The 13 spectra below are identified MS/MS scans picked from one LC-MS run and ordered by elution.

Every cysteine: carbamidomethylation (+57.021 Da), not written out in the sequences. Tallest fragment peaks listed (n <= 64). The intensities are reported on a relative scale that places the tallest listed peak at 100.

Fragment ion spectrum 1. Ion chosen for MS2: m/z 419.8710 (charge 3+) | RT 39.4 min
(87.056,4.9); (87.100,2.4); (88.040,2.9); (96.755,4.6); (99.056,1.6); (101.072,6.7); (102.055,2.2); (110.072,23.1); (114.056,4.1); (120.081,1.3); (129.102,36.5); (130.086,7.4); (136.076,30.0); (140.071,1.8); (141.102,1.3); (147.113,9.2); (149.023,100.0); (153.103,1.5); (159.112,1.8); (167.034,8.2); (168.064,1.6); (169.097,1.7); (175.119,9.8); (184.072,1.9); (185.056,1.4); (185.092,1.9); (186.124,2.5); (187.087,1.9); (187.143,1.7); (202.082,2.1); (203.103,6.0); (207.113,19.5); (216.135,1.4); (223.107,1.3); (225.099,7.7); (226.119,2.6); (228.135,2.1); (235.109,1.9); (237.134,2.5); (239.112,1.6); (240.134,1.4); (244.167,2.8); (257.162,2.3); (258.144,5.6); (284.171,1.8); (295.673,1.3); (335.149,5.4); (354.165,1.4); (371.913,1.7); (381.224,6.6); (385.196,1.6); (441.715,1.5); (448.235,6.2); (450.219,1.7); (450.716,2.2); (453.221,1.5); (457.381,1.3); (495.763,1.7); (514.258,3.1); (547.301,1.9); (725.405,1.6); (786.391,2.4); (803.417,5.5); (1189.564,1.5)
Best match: TESHQQVICR [0.99]
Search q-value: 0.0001
Source protein: RNA cytidine acetyltransferase (TRIADDRAFT_20052, B3RLU6)
Location: 173-182
Peak assignments:
| m/z | ion |
|---|---|
| 101.072 | imm(Q) |
| 102.055 | imm(E) |
| 110.072 | imm(H) |
| 175.119 | y1 |
| 203.103 | a2 |
| 335.149 | y2 |
| 448.235 | y3 |
| 514.258 | y8^2+ |
| 547.301 | y4 |
| 786.391 | y6-NH3 |
| 803.417 | y6 |

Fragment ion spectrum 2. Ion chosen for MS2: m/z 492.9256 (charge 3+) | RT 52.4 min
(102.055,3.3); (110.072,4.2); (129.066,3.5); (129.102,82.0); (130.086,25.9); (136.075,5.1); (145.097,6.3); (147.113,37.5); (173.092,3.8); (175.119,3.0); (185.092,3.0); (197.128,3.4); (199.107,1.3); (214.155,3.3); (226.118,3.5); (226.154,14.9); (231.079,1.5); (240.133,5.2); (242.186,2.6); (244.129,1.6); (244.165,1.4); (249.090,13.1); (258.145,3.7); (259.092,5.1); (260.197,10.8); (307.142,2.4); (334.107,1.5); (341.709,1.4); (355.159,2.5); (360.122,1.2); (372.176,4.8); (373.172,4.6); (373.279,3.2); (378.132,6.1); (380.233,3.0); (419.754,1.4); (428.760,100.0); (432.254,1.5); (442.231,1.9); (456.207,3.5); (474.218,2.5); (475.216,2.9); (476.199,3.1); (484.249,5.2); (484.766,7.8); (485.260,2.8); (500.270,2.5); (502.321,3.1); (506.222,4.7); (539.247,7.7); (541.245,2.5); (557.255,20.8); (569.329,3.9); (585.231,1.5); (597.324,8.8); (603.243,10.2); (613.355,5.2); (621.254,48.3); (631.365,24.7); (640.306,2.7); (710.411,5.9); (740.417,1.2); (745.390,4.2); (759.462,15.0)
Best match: M[Oxidation]TEKDPKEEILK [0.99]
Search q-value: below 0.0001
Source protein: EF-hand domain-containing protein (TRIADDRAFT_25393, B3RXF5)
Location: 82-93
Peak assignments:
| m/z | ion |
|---|---|
| 102.055 | imm(E) |
| 129.102 | y1-H2O |
| 130.086 | y1-NH3 |
| 147.113 | y1 |
| 185.092 | b2-CH4SO |
| 226.154 | internal-PK |
| 231.079 | b2-H2O |
| 240.133 | internal-EK-H2O |
| 242.186 | y2-H2O |
| 244.129 | internal-KD |
| 249.090 | b2 |
| 258.145 | internal-EK |
| 259.092 | internal-EE |
| 260.197 | y2 |
| 355.159 | internal-EKD-H2O |
| 360.122 | b3-H2O |
| 372.176 | internal-EEI |
| 373.172 | internal-EKD |
| 373.279 | y3 |
| 378.132 | b3 |
| 380.233 | y6^2+ |
| 419.754 | y7-H2O^2+ |
| 428.760 | y7^2+ |
| 442.231 | b4-CH4SO |
| 474.218 | internal-TEKD |
| 485.260 | internal-EEIL |
| 500.270 | internal-KEEI |
| 502.321 | y4 |
| 557.255 | b5-CH4SO |
| 597.324 | internal-PKEEI |
| 603.243 | b5-H2O |
| 613.355 | y5-H2O |
| 621.254 | b5 |
| 631.365 | y5 |
| 710.411 | internal-PKEEIL |
| 759.462 | y6 |

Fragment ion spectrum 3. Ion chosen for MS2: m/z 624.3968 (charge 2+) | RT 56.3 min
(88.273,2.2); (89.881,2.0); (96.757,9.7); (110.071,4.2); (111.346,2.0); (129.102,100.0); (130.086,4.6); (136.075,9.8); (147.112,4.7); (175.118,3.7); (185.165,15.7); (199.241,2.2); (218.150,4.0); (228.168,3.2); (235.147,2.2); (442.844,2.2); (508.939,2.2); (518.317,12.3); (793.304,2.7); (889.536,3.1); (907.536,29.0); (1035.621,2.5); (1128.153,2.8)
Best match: LVKPTHQILAK [0.90]
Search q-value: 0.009
Source protein: Peroxisomal membrane protein PMP34 (TRIADDRAFT_21077, B3RMX9)
Location: 45-55
Peak assignments:
| m/z | ion |
|---|---|
| 110.071 | imm(H) |
| 129.102 | y1-H2O |
| 130.086 | y1-NH3 |
| 147.112 | y1 |
| 185.165 | a2 |
| 218.150 | y2 |
| 518.317 | y9^2+ |
| 907.536 | y8 |
| 1035.621 | y9 |

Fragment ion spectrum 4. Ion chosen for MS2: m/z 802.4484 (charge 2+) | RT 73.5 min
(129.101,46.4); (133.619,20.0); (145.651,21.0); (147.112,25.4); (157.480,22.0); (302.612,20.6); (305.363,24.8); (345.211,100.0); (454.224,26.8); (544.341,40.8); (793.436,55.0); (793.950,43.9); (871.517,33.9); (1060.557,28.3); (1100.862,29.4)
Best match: TSTTVDKLVDKAPTK [0.90]
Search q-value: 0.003
Source protein: Probable glycerol kinase (TRIADDRAFT_20207, B3RIG4)
Location: 115-129
Peak assignments:
| m/z | ion |
|---|---|
| 129.101 | y1-H2O |
| 147.112 | y1 |
| 345.211 | y3 |
| 544.341 | y5 |
| 793.436 | precursor-H2O^2+ |
| 871.517 | y8 |
| 1060.557 | b10 |

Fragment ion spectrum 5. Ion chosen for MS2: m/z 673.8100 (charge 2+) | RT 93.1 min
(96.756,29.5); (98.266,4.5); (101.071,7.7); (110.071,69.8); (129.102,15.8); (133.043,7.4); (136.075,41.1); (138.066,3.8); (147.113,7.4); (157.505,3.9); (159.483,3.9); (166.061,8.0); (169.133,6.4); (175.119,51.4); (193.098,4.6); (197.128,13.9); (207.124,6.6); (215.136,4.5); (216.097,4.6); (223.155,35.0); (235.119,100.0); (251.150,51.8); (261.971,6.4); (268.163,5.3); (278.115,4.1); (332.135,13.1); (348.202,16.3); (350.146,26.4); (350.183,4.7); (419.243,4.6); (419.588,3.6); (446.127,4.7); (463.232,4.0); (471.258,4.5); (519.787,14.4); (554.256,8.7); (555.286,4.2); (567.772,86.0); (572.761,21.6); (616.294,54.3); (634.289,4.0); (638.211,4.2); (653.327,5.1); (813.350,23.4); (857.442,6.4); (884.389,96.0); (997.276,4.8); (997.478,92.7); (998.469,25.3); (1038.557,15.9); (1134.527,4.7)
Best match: DPHLACVSYER [0.99]
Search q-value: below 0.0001
Source protein: Clathrin heavy chain (TRIADDRAFT_51044, B3SAN9)
Location: 915-925
Peak assignments:
| m/z | ion |
|---|---|
| 110.071 | imm(H) |
| 133.043 | imm(C(cam)) |
| 136.075 | imm(Y) |
| 175.119 | y1 |
| 207.124 | internal-PH-CO |
| 223.155 | internal-HL-CO |
| 235.119 | internal-PH |
| 251.150 | internal-HL |
| 332.135 | b3-H2O |
| 348.202 | internal-PHL |
| 350.146 | b3 |
| 419.243 | internal-PHLA |
| 463.232 | b4 |
| 554.256 | y4 |
| 567.772 | y9^2+ |
| 616.294 | y10^2+ |
| 653.327 | y5 |
| 813.350 | y6 |
| 884.389 | y7 |
| 997.478 | y8 |
| 1134.527 | y9 |

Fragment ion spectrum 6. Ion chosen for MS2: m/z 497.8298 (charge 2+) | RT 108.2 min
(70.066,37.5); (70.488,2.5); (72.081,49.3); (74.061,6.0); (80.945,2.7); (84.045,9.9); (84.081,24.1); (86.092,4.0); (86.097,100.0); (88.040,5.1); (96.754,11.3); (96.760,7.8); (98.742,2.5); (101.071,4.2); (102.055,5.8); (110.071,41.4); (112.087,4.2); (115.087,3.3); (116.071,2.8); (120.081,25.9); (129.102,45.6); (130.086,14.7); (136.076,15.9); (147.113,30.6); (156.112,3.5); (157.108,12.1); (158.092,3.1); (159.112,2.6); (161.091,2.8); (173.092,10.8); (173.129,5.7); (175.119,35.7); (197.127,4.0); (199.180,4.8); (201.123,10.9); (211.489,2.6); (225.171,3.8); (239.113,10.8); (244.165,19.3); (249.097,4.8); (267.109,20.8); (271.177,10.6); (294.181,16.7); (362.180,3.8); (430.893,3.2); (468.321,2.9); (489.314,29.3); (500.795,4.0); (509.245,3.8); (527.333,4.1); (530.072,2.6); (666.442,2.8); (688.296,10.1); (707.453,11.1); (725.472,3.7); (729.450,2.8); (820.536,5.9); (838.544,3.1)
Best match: RLVVPAALR [0.98]
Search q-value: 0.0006
Source protein: Large ribosomal subunit protein uL13 (TRIADDRAFT_36021, B3RYA7)
Location: 117-125
Peak assignments:
| m/z | ion |
|---|---|
| 70.066 | imm(P) |
| 72.081 | imm(V) |
| 86.097 | imm(L/I) |
| 112.087 | imm(R-NH3) |
| 157.108 | y1-H2O |
| 158.092 | y1-NH3 |
| 175.119 | y1 |
| 197.127 | internal-VP |
| 271.177 | y2-NH3 |
| 468.321 | b4 |
| 489.314 | precursor-NH3^2+ |
| 527.333 | y5 |
| 707.453 | b7 |
| 725.472 | y7 |
| 820.536 | b8 |
| 838.544 | y8 |

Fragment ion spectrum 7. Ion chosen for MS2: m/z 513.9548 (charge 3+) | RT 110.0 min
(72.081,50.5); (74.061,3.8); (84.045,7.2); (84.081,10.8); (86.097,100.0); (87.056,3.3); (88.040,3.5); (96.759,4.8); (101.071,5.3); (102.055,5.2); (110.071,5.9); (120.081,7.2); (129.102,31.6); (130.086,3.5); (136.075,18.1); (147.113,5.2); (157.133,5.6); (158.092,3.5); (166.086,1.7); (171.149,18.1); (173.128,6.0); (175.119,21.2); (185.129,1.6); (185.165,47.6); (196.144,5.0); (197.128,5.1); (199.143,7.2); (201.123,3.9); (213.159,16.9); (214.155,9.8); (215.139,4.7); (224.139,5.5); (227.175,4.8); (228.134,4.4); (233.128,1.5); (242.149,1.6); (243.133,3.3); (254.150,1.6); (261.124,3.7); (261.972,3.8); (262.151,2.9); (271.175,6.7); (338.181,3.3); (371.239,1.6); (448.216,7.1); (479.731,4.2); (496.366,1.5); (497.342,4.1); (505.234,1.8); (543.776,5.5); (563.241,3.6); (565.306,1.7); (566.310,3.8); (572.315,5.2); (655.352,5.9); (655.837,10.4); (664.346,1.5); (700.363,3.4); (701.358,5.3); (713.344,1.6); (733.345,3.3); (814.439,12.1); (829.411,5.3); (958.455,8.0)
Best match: LVQIKPQGLDSGER [0.99]
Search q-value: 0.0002
Source protein: Glucosidase 2 subunit beta (TRIADDRAFT_64136, B3S3S3)
Location: 292-305
Peak assignments:
| m/z | ion |
|---|---|
| 72.081 | imm(V) |
| 84.045 | imm(E-H2O) |
| 84.081 | imm(K-NH3) |
| 86.097 | imm(L/I) |
| 88.040 | imm(D) |
| 101.071 | imm(Q) |
| 102.055 | imm(E) |
| 158.092 | y1-NH3 |
| 175.119 | y1 |
| 185.165 | a2 |
| 213.159 | b2 |
| 214.155 | internal-QI-CO |
| 228.134 | internal-VQ |
| 242.149 | internal-QI |
| 448.216 | y4 |
| 479.731 | y9^2+ |
| 543.776 | y10^2+ |
| 563.241 | y5 |
| 655.352 | y12-H2O^2+ |
| 655.837 | y12-NH3^2+ |
| 664.346 | y12^2+ |
| 733.345 | y7 |
| 958.455 | y9 |

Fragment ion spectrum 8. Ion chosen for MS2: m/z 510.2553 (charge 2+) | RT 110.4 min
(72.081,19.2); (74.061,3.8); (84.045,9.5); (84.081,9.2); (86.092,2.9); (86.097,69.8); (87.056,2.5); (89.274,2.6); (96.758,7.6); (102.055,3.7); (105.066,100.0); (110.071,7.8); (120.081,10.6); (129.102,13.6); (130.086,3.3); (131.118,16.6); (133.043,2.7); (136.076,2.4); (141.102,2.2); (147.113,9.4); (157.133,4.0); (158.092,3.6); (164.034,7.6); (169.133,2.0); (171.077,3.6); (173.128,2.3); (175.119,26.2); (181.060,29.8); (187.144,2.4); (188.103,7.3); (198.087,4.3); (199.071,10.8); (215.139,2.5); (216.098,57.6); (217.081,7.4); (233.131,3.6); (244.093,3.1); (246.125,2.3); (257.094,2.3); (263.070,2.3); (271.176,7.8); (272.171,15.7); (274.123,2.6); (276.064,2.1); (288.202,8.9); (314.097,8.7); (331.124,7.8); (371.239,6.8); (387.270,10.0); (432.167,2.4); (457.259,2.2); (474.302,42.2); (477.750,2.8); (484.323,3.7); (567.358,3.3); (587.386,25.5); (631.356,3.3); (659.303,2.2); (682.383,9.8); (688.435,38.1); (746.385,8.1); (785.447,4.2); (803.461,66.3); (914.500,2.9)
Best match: LCDM[Oxidation]IVPR [0.99]
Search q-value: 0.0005
Source protein: V-type proton ATPase subunit C (TRIADDRAFT_19844, B3RKI5)
Location: 201-208
Peak assignments:
| m/z | ion |
|---|---|
| 72.081 | imm(V) |
| 86.097 | imm(L/I) |
| 133.043 | imm(C(cam)) |
| 158.092 | y1-NH3 |
| 175.119 | y1 |
| 246.125 | a2 |
| 272.171 | y2 |
| 274.123 | b2 |
| 371.239 | y3 |
| 484.323 | y4 |
| 567.358 | y5-CH4SO |
| 631.356 | y5 |
| 682.383 | y6-CH4SO |
| 746.385 | y6 |
Further peaks fit a co-eluting peptide: SQDTLSVIR, 2+, precursor 509.78. Ions: b2 216.098, y2 288.202, b3 331.124, y3 387.270, y4 474.302, y5 587.386, y6 688.435, y7 803.461

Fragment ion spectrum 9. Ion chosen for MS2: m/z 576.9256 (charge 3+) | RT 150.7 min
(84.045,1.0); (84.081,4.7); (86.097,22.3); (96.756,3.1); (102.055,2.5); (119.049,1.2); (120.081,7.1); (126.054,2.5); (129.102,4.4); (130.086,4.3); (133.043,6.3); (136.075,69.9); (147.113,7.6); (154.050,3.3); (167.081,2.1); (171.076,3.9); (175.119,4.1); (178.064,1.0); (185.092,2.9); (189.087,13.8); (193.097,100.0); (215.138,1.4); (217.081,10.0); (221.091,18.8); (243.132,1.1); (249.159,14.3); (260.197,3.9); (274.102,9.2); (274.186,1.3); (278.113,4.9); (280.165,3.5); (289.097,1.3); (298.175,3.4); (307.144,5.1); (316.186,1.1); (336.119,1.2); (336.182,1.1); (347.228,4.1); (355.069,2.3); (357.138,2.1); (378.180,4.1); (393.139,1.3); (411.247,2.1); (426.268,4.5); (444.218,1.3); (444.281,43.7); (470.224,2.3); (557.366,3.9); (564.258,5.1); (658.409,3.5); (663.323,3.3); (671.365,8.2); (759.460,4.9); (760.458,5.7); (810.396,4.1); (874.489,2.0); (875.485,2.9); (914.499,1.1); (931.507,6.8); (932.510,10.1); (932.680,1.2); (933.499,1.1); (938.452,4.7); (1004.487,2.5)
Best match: YIGACCGFEPYHVR [0.90]
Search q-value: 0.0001
Peak assignments:
| m/z | ion |
|---|---|
| 84.045 | imm(E-H2O) |
| 86.097 | imm(L/I) |
| 102.055 | imm(E) |
| 120.081 | imm(F) |
| 133.043 | imm(C(cam)) |
| 136.075 | imm(Y) |
| 175.119 | y1 |
| 249.159 | a2 |
| 274.186 | y2 |
| 289.097 | internal-GAC |
| 336.182 | y5^2+ |
| 411.247 | y3 |
| 671.365 | y5 |
| 1004.487 | y8 |
Further peaks fit a co-eluting peptide: GYGDTTIPSLK, 2+, precursor 576.30. Ions: y1 147.113, b2 221.091, y2 260.197, b3 278.113, y3 347.228, b4 393.139, y4 444.281, y5 557.366, y6 658.409, y7 759.460, y8 874.489, y9 931.507

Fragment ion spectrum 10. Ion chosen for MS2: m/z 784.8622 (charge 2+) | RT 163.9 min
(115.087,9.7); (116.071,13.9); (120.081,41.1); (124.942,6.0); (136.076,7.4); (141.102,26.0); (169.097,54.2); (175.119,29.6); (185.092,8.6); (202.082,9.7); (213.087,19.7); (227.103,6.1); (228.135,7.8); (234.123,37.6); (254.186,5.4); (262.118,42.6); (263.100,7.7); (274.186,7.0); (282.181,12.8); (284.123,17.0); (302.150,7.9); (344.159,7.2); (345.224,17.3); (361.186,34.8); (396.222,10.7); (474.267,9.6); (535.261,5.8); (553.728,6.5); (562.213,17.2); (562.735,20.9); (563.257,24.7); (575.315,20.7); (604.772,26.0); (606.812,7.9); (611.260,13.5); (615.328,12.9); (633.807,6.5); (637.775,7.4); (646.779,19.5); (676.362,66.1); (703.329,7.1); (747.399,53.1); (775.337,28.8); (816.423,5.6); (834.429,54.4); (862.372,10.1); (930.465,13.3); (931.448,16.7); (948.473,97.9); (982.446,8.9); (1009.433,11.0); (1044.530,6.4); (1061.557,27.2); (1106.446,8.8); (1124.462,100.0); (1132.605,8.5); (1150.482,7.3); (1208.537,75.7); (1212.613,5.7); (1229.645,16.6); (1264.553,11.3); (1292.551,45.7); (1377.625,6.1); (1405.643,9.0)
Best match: NFVPESCCITVSR [0.90]
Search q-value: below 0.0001
Source protein: Tetraspanin (TRIADDRAFT_59701, B3S672)
Location: 174-186
Peak assignments:
| m/z | ion |
|---|---|
| 120.081 | imm(F) |
| 175.119 | y1 |
| 234.123 | a2 |
| 262.118 | b2 |
| 344.159 | b3-NH3 |
| 361.186 | b3 |
| 604.772 | y10^2+ |
| 982.446 | y8 |
| 1208.537 | y10 |
Further peaks fit a co-eluting peptide: YRNEPDSFDPAINSATTEAVR, 3+, precursor 785.04. Ions: y2 274.186, y3 345.224, y4 474.267, b4 563.257, y5 575.315, y6 676.362, y7 747.399, b6 775.337, y8 834.429, b7 862.372, y9 948.473, b8 1009.433, y10 1061.557, b9 1124.462, y12 1229.645, b11 1292.551, b12 1405.643

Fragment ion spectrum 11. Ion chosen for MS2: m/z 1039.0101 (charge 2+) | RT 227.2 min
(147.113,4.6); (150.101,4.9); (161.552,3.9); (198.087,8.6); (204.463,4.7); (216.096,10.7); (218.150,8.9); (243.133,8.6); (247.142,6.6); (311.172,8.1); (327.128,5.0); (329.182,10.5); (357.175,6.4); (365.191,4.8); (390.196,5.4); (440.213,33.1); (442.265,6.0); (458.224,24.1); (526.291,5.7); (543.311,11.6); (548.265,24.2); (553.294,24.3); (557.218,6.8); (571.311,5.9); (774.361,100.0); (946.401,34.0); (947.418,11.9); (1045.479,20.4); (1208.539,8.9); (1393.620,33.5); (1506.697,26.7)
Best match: LENTILGQYVGDPEGTGDAK [0.99]
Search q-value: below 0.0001
Source protein: Glucose-6-phosphate 1-dehydrogenase (TRIADDRAFT_24087, B3RUQ3)
Location: 262-281
Peak assignments:
| m/z | ion |
|---|---|
| 147.113 | y1 |
| 198.087 | internal-NT-H2O |
| 216.096 | internal-NT |
| 218.150 | y2 |
| 243.133 | b2 |
| 329.182 | a3 |
| 357.175 | b3 |
| 390.196 | y4 |
| 440.213 | b4-H2O |
| 442.265 | internal-NTIL |
| 458.224 | b4 |
| 543.311 | a5 |
| 548.265 | y6 |
| 553.294 | b5-H2O |
| 557.218 | internal-PEGTGD |
| 571.311 | b5 |
| 774.361 | y8 |
| 946.401 | y10 |
| 1045.479 | y11 |
| 1208.539 | y12 |
| 1393.620 | y14 |
| 1506.697 | y15 |

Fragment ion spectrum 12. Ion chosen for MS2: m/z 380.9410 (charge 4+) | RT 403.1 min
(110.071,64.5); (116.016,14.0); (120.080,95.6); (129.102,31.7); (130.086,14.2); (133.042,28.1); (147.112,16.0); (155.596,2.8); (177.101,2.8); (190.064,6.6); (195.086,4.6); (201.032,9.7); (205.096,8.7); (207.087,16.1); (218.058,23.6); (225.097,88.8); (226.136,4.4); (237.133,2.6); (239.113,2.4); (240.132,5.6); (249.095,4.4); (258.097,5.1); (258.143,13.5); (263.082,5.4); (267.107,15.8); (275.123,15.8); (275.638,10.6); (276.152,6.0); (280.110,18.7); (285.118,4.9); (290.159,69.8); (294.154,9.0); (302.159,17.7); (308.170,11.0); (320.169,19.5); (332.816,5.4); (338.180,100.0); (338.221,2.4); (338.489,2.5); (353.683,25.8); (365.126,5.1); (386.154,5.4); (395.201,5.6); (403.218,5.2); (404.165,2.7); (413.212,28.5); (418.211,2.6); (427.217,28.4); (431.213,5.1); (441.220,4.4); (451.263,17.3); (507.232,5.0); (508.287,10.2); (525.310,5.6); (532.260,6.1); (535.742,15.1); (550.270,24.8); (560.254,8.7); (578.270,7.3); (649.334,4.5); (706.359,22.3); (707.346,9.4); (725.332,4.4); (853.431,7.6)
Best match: GARVSNNGPCLGYR [0.90]
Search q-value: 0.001
Source protein: Long-chain-fatty-acid--CoA ligase (TRIADDRAFT_50825, B3S7J0)
Location: 52-65
Peak assignments:
| m/z | ion |
|---|---|
| 133.042 | imm(C(cam)) |
| 320.169 | y2-H2O |
| 338.180 | y2 |
| 395.201 | y3 |
| 418.211 | b9-H2O^2+ |
| 427.217 | b9^2+ |
| 507.232 | b10^2+ |
| 508.287 | y4 |
| 560.254 | y10-H2O^2+ |
| 853.431 | b9 |

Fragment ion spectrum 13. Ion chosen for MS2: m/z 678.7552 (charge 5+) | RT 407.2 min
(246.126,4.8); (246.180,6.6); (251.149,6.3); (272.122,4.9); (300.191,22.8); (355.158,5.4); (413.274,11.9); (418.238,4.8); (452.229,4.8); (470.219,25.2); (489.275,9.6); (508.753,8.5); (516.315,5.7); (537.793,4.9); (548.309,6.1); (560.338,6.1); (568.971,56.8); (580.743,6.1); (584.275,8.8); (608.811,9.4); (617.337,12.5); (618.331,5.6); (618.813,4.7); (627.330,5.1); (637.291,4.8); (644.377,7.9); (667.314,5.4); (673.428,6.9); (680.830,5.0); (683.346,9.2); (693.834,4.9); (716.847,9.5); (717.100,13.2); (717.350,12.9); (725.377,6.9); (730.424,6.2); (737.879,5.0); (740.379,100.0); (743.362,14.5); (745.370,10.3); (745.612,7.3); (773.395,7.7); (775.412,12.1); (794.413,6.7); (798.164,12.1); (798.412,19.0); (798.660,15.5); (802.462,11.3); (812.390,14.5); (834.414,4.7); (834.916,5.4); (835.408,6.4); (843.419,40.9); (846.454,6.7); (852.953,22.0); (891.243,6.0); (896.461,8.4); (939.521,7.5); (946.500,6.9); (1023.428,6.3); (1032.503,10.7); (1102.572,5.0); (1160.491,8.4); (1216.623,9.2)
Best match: SIVLLHACAHNPTGVDPKPEQWHEISQVVK [0.90]
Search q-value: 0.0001
Source protein: Aspartate aminotransferase, mitochondrial (TRIADDRAFT_63196, B3RIR4)
Location: 182-211
Peak assignments:
| m/z | ion |
|---|---|
| 246.180 | y2 |
| 251.149 | internal-LH |
| 272.122 | internal-GVD |
| 300.191 | b3 |
| 355.158 | internal-PEQ |
| 413.274 | b4 |
| 470.219 | internal-PTGVD |
| 560.338 | y5 |
| 568.971 | y14^3+ |
| 608.811 | b11^2+ |
| 618.331 | y10-H2O^2+ |
| 618.813 | y10-NH3^2+ |
| 627.330 | y10^2+ |
| 673.428 | y6 |
| 683.346 | y11-NH3^2+ |
| 725.377 | y19^3+ |
| 740.379 | y12^2+ |
| 802.462 | y7 |
| 834.414 | b16-H2O^2+ |
| 834.916 | b16-NH3^2+ |
| 843.419 | b16^2+ |
| 852.953 | y14^2+ |
| 939.521 | y8 |
| 1102.572 | b10 |
| 1216.623 | b11 |

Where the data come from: The material is from Trichoplax sp. H2. Recorded for this sample: material: whole animals. Proteolytic enzyme: trypsin. The peptide ions were fragmented by HCD; the mass spectrometer was Q Exactive.